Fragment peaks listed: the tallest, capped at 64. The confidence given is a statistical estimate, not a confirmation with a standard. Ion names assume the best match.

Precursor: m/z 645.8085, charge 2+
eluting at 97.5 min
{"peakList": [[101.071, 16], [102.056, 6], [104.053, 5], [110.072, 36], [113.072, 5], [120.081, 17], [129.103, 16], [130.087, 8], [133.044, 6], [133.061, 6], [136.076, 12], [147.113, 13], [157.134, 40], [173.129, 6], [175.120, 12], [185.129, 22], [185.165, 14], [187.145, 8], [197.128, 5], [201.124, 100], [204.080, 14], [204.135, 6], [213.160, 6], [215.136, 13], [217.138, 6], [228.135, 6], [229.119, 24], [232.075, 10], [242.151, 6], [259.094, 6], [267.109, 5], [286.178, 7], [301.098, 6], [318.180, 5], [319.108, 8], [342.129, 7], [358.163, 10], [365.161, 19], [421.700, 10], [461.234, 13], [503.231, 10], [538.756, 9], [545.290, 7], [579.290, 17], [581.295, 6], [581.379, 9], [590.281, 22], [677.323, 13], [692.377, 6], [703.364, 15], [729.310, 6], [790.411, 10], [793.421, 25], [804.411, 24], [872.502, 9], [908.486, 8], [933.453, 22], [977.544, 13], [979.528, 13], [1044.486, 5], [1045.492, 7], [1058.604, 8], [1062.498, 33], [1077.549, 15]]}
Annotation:
ion	m/z
y1	147.113
y4	461.234
y5	590.281
y6	703.364
y7	804.411
y8	933.453
y9	1062.498
b2	229.119
b3	358.163
y1-H2O	129.103
y1-NH3	130.087
y9-H2O	1044.486
y10-H2O^2	579.290
a2	201.124
Imm-E	102.056
Suggested sequence: DIEETLENAEK
Est. probability: 99%
Elemental formula: C53H87N13O24; Calculated mass: 1289.5987 Da; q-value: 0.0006; Source protein: AT-rich interactive domain-containing protein 4A (ARID4A, A0A8V0Z0L9); Location: 501-511; Species: Gallus gallus; Neutral mass: 1289.602 Da; Order taken from the database: D1-I2, N8-E10

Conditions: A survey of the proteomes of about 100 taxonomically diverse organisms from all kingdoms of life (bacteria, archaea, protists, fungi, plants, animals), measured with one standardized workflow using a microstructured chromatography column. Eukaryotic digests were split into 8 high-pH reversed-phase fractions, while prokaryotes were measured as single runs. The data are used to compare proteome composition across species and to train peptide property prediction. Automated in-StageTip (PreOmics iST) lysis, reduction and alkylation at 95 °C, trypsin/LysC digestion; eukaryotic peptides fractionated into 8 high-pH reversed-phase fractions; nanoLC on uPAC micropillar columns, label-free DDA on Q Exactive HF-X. Recorded for this sample: organism: Gallus gallus; fraction: high-pH fraction 7. Digestion: trypsin. Precursors were fragmented using HCD.